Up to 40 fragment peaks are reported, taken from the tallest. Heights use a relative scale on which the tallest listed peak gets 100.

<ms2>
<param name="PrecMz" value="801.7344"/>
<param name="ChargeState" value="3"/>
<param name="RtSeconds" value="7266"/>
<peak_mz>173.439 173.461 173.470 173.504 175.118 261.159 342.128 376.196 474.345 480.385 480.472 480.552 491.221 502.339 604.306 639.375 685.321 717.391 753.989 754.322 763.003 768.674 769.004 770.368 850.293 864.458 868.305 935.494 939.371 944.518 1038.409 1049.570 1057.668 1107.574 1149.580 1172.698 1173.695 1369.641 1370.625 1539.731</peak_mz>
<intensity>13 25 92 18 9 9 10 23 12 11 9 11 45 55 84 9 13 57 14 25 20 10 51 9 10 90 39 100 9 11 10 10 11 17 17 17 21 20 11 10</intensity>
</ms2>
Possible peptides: {"KIFLPEDTYM[+15.9949]DVAFLLDNSR": "99%"}
Modified residues: oxidation on M10
Elemental formula: C109H167N25O34S
Calculated mass: 2402.1828 Da
Mass error: -0.6 ppm
Cleavages seen: 12 of 19
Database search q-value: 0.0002
Order taken from the database: K1-L4, P5-T8, N18-S19
Identified fragments: y8 935.494; y7 864.458; y5 604.306; y6 717.391; b4 502.339; y4 491.221; y3 376.196; b11 1369.641; b9 1107.574; y10 1149.580; b11^2+ 685.321; a4 474.345; b8 944.518; b13 1539.731; int PED 342.128; b13^2+ 770.368; y1 175.118; int IF 261.159

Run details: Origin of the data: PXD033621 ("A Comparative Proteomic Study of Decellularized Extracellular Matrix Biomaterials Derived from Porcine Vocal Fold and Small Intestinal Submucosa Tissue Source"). The sample material stems from Sus scrofa. Digest: trypsin. Data acquired on Orbitrap Fusion.